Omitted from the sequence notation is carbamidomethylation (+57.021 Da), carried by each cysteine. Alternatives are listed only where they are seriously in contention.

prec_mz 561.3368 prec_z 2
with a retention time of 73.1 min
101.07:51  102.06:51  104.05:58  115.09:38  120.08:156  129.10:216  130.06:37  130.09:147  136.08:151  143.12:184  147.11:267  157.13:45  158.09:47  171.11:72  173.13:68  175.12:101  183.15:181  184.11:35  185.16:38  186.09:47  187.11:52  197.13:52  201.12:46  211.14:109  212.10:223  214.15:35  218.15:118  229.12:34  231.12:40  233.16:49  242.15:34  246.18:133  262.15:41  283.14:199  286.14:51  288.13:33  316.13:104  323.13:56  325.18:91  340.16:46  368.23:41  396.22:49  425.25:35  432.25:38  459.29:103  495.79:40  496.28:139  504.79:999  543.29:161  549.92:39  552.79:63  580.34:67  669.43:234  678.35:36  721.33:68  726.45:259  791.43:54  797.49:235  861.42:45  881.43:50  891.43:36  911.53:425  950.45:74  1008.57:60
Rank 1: LPNAGPLGALAK
Estimated probability: 99%
Mods: none
Elemental formula: C51H88N14O14
Monoisotopic mass: 1120.6604 Da
Mass error: -1.2 ppm
Matched intensity: 68%
Observed mass: 1120.659 Da
Residues whose order the peaks leave open: P6-L7, G8-A9
Annotated peaks: y1+ (147.11), y2+ (218.15), y5+ (459.29), y7+ (669.43), y8+ (726.45), y9+ (797.49), y10+ (911.53), y11+ (1008.57), y11++ (504.79), b2+ (211.14), b3+ (325.18), b4+ (396.22), b9+ (791.43), y1-H2O+ (129.10), y1-NH3+ (130.09), y2-NH3+ (201.12), y11-NH3++ (496.28), a2+ (183.15), a4+ (368.23), int LG-CO (143.12), int NA-CO (158.09), int LG (171.11), int PN-CO (184.11), int NA (186.09), int PN (212.10), int LGA (242.15), int PNA (283.14), int PNAG (340.16)

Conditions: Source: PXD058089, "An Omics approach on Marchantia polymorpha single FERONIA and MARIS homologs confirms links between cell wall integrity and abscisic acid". The sample derives from Marchantia polymorpha. The sample: run type: fraction series; material: thallus with rhizoids; pooled conditions: Tak-1, Tak-2, Mpfer-1, Mpmri-1; extract: strong cation exchange fractionation; fraction: SCX fraction 5. Peptides were generated by digestion with trypsin. Instrument: Q Exactive Plus, HCD.